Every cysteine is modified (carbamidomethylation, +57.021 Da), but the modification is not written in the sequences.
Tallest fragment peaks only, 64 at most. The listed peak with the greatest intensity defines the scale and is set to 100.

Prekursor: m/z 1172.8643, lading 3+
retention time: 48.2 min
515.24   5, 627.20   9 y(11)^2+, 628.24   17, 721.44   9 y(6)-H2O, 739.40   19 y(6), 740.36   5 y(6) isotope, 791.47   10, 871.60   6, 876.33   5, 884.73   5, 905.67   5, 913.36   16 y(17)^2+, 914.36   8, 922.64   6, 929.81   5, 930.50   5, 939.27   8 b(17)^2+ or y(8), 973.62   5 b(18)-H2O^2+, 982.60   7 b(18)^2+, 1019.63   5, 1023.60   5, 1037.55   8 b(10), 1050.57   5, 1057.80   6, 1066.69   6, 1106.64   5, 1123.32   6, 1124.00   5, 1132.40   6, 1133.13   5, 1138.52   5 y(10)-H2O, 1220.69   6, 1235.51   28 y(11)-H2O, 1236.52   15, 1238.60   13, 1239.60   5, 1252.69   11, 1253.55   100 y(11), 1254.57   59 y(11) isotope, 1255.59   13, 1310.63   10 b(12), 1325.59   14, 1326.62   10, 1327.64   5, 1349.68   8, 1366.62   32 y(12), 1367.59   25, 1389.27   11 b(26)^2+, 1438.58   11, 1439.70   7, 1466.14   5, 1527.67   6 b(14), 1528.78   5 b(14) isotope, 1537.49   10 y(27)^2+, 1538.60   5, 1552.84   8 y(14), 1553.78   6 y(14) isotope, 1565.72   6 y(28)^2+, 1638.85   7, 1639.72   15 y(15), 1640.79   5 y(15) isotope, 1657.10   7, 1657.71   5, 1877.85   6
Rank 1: SAVQGPPERDLCGCYSVSSVLPGCAEPWN[Deamidated]HGK at M+1
Match confidence: 90%
Modifications: deamidation on N29
Molecular formula: C149H227N43O50S3
Monoisotopic mass: 3514.5704 Da
From protein: Immunoglobulin heavy constant alpha 1 (IGHA1, P01876)
Position in protein: 169-200
Protein's organism: Homo sapiens
Neutral mass: 3515.571 Da (M+1 peak)
Order not shown by the fragments: S1-Q4, P6-D10, L11-C12, G13-C14, S16-V17, S19-V20, P22-E26, P27-K32

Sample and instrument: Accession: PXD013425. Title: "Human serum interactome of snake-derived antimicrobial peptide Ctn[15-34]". The sample under study is from Homo sapiens. The proteins were cleaved with trypsin. The instrument in this experiment was LTQ Orbitrap Velos; ions were fragmented by CID. Expect fragment mass errors of up to 0.5 m/z.